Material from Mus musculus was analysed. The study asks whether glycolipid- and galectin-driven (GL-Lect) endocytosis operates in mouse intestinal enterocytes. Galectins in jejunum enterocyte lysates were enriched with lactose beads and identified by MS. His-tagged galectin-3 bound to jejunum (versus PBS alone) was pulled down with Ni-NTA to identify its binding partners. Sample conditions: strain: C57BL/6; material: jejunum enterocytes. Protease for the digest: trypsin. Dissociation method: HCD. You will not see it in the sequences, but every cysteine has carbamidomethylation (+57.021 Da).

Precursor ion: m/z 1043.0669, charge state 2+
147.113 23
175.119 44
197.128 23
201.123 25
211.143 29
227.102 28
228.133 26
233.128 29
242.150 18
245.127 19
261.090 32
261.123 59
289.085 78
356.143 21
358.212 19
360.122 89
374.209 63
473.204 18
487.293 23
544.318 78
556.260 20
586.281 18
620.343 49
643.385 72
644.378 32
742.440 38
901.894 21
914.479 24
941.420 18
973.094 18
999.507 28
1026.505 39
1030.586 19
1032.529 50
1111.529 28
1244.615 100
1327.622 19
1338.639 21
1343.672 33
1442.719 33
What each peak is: y1 +K (147.113), y6 (620.343), y10 (1032.529), y12 +PD (1244.615), y13 +V (1343.672), b2 +[+26.0157]-SF (261.123), b3 +L (374.209), b4 +I (487.293), b5 +G (544.318), b6 +V (643.385), b7 +V (742.440), y2-NH3 (201.123), a2 (233.128), int. VP (197.128), int. LP (211.143)
Assignment: [+26.0157]-SFLIGVVVPDPDSLPSFAAK
P(correct): 0.90
Runners-up: none in contention
Precursor error: -0.1 ppm; Bonds covered: 10 of 19; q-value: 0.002; Measured neutral mass: 2084.119 Da; Order not shown by the fragments: S1-F2, P9-D10, P11-L14, P15-A19